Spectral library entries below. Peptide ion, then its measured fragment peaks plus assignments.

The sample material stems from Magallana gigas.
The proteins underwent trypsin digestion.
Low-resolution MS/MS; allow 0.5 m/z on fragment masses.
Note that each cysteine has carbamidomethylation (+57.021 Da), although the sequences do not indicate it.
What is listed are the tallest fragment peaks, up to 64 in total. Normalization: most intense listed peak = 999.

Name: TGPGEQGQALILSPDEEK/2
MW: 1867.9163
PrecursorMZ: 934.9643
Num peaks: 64
387.30 37
487.33 39
593.30 66
617.31 320 y5
618.31 100 y5 M+1
703.36 51
704.34 539 y6
705.34 174 y6 M+1
790.52 40
808.46 65 b9-H2O
812.69 37
813.71 61
817.41 300 y7
818.40 126 y7 M+1
819.54 39
821.41 82
847.39 45
856.14 488 y16²⁺
857.00 161
873.67 37
884.57 63 y17²⁺
912.36 42
913.86 53
917.55 75
918.53 74
919.63 95
921.35 96 b10-H2O
922.47 49
925.26 43
926.17 169 parent-H2O²⁺
990.13 37
1034.46 73 b11-H2O
1035.49 43
1043.52 115 y9
1044.46 62 y9 M+1
1045.90 92
1046.63 155
1052.41 186 b11
1053.43 111 b11 M+1
1083.72 222
1084.40 999
1107.50 74
1114.63 104 y10
1115.67 42 y10 M+1
1121.38 97
1126.99 60
1147.58 105 b12-H2O
1148.59 66
1153.64 49
1159.79 61
1165.52 808 b12
1166.44 528 b12 M+1
1167.57 45
1203.12 51
1208.51 79
1234.57 50 b13-H2O
1235.62 43
1252.64 87 b13
1253.64 48 b13 M+1
1299.68 105 y12
1300.64 57 y12 M+1
1310.38 44
1427.75 62 y13
1428.84 43 y13 M+1
Conf.: 99%

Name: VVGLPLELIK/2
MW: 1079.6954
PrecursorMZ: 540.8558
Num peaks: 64
169.15 53
171.17 74 a2
197.13 56
199.10 110 b2
256.23 97 b3
270.26 26
301.27 40
333.38 28
341.33 248 a4
369.35 233 b4
425.37 23
427.31 36
440.67 43
442.40 23
446.54 33
448.65 33
465.61 40
483.48 38
491.46 57
492.47 26
493.69 23
494.36 23
495.27 36
496.32 45
497.36 35
502.22 36
505.20 36
507.25 47
508.27 26
512.27 48
513.31 41
518.37 29
519.43 35
522.27 115
523.23 278
524.12 101
525.26 37
526.92 27
528.32 69
529.28 61
531.13 120
531.93 165 parent-H2O²⁺
609.43 53
615.41 29 y5
617.58 24
636.46 49
659.61 34
672.08 46
673.06 24
677.65 50
692.62 23
697.79 36
712.52 999 y6
713.52 117 y6 M+1
738.43 54
749.43 35
821.48 23 b8
882.58 858 y8
883.61 107 y8 M+1
885.46 504
896.53 27
934.61 36 b9
935.47 24 b9 M+1
984.52 51
Conf.: 99%

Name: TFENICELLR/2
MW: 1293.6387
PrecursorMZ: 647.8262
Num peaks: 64
221.13 59 a2
249.19 145 b2
260.23 57
277.20 95
288.28 61 y2
308.30 47
401.36 53 y3
492.33 53 b4
517.12 139
523.86 73 y8²⁺
526.19 196
530.28 73 y4
549.53 110
560.11 89
568.83 134
573.81 168
582.81 813
588.38 77
591.58 52
593.31 51
597.19 53
598.45 48
599.38 59
605.35 94 b5
616.90 60
619.43 58
621.80 207
627.35 131
629.56 78
630.48 201
631.49 48
636.62 76
638.72 194 parent-H2O²⁺
639.53 410
690.42 262 y5
691.40 99 y5 M+1
703.36 69
727.04 215
728.01 88
734.21 65
745.51 75
752.61 50
766.38 88
776.63 245
777.51 96
791.13 51
803.45 61 y6
804.69 59
829.52 48
831.49 47
833.10 999
834.00 484
835.02 51
837.78 56
838.52 51
917.49 114 y7
918.51 48 y7 M+1
920.39 54
960.47 206
961.52 66
1046.50 167 y8
1047.47 96 y8 M+1
1051.40 267
1052.41 60
Conf.: 99%

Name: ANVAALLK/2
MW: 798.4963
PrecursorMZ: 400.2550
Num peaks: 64
147.09 23 y1
157.11 17
169.08 35 b2-NH3
186.07 167 b2
191.10 20
205.16 21
219.14 35
220.14 17
233.12 33
240.23 19
251.40 28
257.19 29 a3
260.32 36 y2
279.17 61
285.19 160 b3
296.24 15
307.99 27
311.24 31
314.43 23
339.25 95 b4-NH3
342.57 24
356.28 39
364.76 28
373.39 43 y3
376.35 16
377.43 22
380.08 40
381.36 52
382.49 72
383.39 38
388.38 47
390.86 999 parent-H2O²⁺
391.81 209
393.35 32
394.20 24
410.38 22
419.29 41
420.12 17
427.23 16
441.00 28
444.36 199 y4
459.19 18
467.42 17
471.44 16
490.38 32
515.31 461 y5
516.26 21 y5 M+1
520.24 98
521.25 28
522.38 55 b6-H2O
523.26 34
540.31 16
563.28 26
565.28 93
566.42 58
578.25 34
579.27 86
580.28 39
584.29 21
614.39 359 y6
615.06 29
635.33 17
636.35 49 b7-NH3
653.34 18
Conf.: 99%